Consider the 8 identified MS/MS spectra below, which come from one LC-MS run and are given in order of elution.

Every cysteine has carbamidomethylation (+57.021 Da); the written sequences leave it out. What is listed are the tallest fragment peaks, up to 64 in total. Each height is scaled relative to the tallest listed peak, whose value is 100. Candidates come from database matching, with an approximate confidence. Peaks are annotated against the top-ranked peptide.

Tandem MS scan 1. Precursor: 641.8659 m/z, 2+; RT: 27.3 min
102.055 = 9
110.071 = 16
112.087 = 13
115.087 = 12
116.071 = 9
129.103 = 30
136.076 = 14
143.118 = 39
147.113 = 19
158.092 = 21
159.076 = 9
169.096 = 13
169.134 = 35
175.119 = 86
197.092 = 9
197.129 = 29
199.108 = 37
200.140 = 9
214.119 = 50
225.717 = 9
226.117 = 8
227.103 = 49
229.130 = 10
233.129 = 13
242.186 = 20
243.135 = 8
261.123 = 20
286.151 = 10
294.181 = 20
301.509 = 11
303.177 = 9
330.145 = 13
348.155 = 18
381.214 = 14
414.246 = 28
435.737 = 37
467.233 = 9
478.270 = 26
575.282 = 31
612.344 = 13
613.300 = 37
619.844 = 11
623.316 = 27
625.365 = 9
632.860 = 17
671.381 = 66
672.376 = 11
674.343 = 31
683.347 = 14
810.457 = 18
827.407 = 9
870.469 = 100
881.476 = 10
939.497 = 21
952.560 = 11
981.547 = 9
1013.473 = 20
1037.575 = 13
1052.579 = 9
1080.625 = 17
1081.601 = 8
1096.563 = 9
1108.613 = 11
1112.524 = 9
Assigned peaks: 175.12 (y1), 303.18 (y3), 671.38 (y7), 414.25 (y8(2+)), 214.12 (b2), 612.34 (b5), 810.46 (b7), 881.48 (b8), 1037.58 (b10), 1108.61 (b11), 158.09 (y1-NH3), 229.13 (y2-NH3), 286.15 (y3-NH3), 939.50 (y9-NH3), 1052.58 (y10-NH3), 197.09 (b2-NH3), 632.86 (precursor-H2O(2+)), 102.06 (E immonium), 112.09 (R-NH3 immonium)
ID: VNLERPTAVGAR
P(correct): 0.99
Molecular formula: C54H95N19O17; Bond coverage: 8 of 11

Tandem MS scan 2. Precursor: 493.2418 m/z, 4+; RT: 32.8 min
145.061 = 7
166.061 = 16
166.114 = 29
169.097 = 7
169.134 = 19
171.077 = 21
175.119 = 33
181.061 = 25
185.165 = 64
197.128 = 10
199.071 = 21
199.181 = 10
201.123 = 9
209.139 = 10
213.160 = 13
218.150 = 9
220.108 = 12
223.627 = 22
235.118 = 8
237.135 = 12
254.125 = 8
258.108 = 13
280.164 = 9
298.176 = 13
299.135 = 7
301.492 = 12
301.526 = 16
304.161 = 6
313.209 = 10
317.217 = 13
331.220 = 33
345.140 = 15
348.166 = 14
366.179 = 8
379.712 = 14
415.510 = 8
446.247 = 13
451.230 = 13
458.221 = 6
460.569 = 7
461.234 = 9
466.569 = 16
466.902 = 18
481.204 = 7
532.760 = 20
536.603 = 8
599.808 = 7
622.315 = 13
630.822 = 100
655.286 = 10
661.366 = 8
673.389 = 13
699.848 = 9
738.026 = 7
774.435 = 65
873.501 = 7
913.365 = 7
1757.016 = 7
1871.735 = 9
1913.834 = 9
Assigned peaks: 175.12 (y1), 331.22 (y2), 166.11 (y2(2+)), 446.25 (y3), 223.63 (y3(2+)), 532.76 (y9(2+)), 630.82 (y11(2+)), 466.57 (y12(3+)), 345.14 (b4), 313.21 (y2-H2O), 622.32 (y11-NH3(2+)), 199.07 (b2-H2O), 258.11 (GAE internal), 280.16 (PVT-H2O internal), 298.18 (PVT internal), 348.17 (EVH-H2O internal), 366.18 (EVH internal), 466.90 (y12(3+) M+1)
ID: ESGAEVHPVTLTGMDDRR
P(correct): 0.90
Molecular formula: C80H132N26O30S; Bond coverage: 7 of 17

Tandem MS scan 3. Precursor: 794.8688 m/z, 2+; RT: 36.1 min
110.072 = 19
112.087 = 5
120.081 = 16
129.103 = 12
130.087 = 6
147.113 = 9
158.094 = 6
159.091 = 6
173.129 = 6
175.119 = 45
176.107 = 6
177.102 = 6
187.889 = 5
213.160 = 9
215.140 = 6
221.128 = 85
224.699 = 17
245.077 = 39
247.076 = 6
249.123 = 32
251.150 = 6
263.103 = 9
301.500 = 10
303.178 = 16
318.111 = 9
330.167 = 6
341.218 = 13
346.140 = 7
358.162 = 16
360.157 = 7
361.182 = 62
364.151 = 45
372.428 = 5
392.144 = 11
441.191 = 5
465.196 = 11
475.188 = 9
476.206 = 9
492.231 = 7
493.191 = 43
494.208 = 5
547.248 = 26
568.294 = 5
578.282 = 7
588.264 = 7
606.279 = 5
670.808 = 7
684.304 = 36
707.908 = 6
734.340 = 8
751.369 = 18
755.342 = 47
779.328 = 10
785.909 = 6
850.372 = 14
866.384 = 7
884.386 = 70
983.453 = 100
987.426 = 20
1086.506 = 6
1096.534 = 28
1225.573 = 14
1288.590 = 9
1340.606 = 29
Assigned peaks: 175.12 (y1), 361.18 (y3), 476.21 (y4), 547.25 (y5), 684.30 (y6), 755.34 (y7), 884.39 (y8), 983.45 (y9), 492.23 (y9(2+)), 1096.53 (y10), 1225.57 (y11), 1340.61 (y12), 670.81 (y12(2+)), 249.12 (b2), 364.15 (b3), 493.19 (b4), 606.28 (b5), 158.09 (y1-NH3), 866.38 (y8-H2O), 346.14 (b3-H2O), 475.19 (b4-H2O), 588.26 (b5-H2O), 221.13 (a2), 465.20 (a4), 578.28 (a5), 213.16 (IV internal), 245.08 (DE internal), 263.10 (FD internal), 358.16 (DEI internal), 392.14 (FDE internal), 110.07 (H immonium), 112.09 (R-NH3 immonium), 120.08 (F immonium)
ID: TFDEIVEAHADGER
P(correct): 0.99
Molecular formula: C67H101N19O26; Bond coverage: 11 of 13

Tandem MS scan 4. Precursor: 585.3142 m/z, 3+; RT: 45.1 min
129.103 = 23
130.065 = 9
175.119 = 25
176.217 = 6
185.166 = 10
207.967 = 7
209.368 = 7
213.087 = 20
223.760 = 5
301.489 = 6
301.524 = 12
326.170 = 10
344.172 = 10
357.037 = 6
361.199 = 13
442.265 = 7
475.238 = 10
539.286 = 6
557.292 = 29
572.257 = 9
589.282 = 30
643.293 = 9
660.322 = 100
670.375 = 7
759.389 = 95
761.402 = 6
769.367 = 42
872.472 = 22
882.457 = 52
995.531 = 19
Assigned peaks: 175.12 (y1), 361.20 (y2), 475.24 (y3), 589.28 (y4), 660.32 (y5), 759.39 (y6), 872.47 (y7), 442.27 (b4), 557.29 (b5), 769.37 (b7), 882.46 (b8), 995.53 (b9), 344.17 (y2-NH3), 572.26 (y4-NH3), 643.29 (y5-NH3), 539.29 (b5-H2O), 213.09 (DP internal), 326.17 (PDI internal)
ID: LKEADPDIIVANNWR
P(correct): 0.98
Molecular formula: C78H124N22O24; Bond coverage: 10 of 14

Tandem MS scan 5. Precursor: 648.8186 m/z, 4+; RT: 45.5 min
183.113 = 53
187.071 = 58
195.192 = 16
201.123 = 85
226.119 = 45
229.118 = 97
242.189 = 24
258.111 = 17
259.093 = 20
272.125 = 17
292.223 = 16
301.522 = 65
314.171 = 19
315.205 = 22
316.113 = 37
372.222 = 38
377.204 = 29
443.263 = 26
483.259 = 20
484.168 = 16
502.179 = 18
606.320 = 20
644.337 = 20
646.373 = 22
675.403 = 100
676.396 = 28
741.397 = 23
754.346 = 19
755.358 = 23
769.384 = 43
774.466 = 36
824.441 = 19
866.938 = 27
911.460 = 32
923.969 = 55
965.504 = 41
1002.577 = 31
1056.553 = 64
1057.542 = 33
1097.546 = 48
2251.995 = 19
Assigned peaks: 315.21 (y3), 372.22 (y4), 443.26 (y5), 606.32 (y6), 769.38 (y7), 965.50 (y9), 483.26 (y9(2+)), 923.97 (y16(2+)), 229.12 (b2), 866.94 (y15-NH3(2+)), 201.12 (a2), 226.12 (AGP internal), 316.11 (GEE internal)
ID: LDAGEEMPQYLKDHPVYYAGPAK
P(correct): 0.90
Molecular formula: C118H174N28O36S; Bond coverage: 8 of 22

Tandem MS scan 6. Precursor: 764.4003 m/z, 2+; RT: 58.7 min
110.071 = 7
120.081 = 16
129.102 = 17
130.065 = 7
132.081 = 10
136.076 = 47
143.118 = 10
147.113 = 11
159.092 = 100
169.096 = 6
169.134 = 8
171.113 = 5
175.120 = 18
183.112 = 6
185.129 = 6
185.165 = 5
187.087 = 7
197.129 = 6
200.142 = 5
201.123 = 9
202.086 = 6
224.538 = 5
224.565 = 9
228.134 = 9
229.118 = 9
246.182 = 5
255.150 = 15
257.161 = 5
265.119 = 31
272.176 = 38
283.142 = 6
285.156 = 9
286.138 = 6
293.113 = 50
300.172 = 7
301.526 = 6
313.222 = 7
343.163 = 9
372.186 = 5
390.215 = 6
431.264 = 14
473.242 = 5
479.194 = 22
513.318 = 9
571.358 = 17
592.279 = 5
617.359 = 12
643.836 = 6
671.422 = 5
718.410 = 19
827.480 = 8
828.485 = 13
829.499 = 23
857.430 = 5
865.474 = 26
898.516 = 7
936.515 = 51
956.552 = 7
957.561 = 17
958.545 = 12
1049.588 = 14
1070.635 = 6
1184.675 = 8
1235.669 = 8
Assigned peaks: 147.11 (y1), 246.18 (y2), 431.26 (y4), 617.36 (y6), 718.41 (y7), 865.47 (y8), 936.52 (y9), 1049.59 (y10), 1235.67 (y11), 293.11 (b2), 479.19 (b3), 592.28 (b4), 129.10 (y1-H2O), 265.12 (a2), 143.12 (AV-CO internal), 171.11 (AV internal), 185.13 (IA internal), 272.18 (WI-CO internal), 285.16 (VNA internal), 300.17 (WI internal), 372.19 (SVNA internal), 120.08 (F immonium), 136.08 (Y immonium), 159.09 (W immonium)
ID: YEWIAFTSVNAVK
P(correct): 0.99
Molecular formula: C73H106N16O20; Bond coverage: 9 of 12

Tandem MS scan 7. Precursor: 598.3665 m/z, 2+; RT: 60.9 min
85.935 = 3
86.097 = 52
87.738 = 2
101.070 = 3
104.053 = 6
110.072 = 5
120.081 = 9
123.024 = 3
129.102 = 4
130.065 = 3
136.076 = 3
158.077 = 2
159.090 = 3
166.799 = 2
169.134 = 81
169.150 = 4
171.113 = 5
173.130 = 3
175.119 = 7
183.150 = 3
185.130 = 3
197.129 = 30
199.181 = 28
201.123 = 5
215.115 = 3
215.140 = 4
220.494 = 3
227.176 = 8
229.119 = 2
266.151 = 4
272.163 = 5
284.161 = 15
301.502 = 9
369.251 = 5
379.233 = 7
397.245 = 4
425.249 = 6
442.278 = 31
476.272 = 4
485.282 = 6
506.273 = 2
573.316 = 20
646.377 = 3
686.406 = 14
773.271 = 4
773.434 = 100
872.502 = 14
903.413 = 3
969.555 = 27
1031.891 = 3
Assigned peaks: 175.12 (y1), 442.28 (y4), 573.32 (y5), 686.41 (y6), 773.43 (y7), 872.50 (y8), 969.56 (y9), 485.28 (y9(2+)), 227.18 (b2), 215.12 (y2-NH3), 425.25 (y4-NH3), 476.27 (y9-H2O(2+)), 199.18 (a2), 169.13 (PV-CO internal), 171.11 (LG internal), 173.13 (SL-CO internal), 197.13 (PV internal), 201.12 (SL internal), 266.15 (PVS-H2O internal), 284.16 (PVS internal), 397.25 (IPVS internal), 86.10 (L/I immonium), 104.05 (M immonium)
ID: LIPVSLMPLGR
P(correct): 0.99
Molecular formula: C55H98N14O13S; Bond coverage: 7 of 10

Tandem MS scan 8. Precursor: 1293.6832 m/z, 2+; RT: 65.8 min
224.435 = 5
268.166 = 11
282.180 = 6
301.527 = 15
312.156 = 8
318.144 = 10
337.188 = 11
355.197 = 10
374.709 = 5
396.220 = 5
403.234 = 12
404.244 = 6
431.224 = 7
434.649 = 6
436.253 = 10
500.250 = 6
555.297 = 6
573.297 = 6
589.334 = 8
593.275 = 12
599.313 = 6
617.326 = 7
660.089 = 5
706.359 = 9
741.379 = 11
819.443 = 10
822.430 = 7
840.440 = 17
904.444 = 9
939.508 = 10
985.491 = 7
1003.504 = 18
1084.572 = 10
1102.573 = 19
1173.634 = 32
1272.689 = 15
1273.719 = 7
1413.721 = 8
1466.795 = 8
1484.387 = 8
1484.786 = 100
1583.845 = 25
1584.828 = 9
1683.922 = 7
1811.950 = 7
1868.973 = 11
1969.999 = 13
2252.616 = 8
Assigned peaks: 593.28 (y5), 706.36 (y6), 819.44 (y7), 1173.63 (y11), 1272.69 (y12), 1484.79 (y14), 1583.85 (y15), 1811.95 (y17), 1868.97 (y18), 1970.00 (y19), 318.14 (b3), 431.22 (b4), 617.33 (b6), 904.44 (b9), 1003.50 (b10), 1102.57 (b11), 1413.72 (b14), 500.25 (b5-H2O), 599.31 (b6-H2O), 985.49 (b10-H2O), 1084.57 (b11-H2O), 403.23 (a4), 589.33 (a6), 268.17 (PGL internal), 312.16 (VPD internal), 355.20 (PGLS internal)
ID: YPGLSVTGEVVPDVPVSALLSETEK
P(correct): 0.99
Molecular formula: C116H188N26O40; Bond coverage: 13 of 24

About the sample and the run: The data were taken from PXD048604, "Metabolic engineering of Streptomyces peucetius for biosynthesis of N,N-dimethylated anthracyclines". Derived from Streptomyces peucetius subsp. caesius. Cleaved with trypsin. The mass spectrometer used was Q Exactive HF, with HCD as the fragmentation method.